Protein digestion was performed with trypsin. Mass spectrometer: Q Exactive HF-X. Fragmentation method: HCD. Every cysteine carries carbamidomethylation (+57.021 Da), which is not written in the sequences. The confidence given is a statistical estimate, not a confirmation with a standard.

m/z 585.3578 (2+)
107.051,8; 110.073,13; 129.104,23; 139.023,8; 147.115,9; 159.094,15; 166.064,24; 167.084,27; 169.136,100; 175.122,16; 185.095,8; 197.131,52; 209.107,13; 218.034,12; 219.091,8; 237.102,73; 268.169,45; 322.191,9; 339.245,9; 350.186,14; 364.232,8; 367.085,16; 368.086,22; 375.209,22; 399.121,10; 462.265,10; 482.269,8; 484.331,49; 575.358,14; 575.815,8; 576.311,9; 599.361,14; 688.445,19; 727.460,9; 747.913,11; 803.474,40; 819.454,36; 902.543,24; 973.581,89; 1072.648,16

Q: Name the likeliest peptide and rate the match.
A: PVAVDLISSLR
Reliability: confident, 99%

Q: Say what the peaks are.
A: a2 at 169.136 | y1 at 175.122 | b2 at 197.131 | b3 at 268.169 | b5 at 482.269 | y5 at 575.358 | y6 at 688.445 | y7 at 803.474 | y8 at 902.543 | y9 at 973.581 | y10 at 1072.648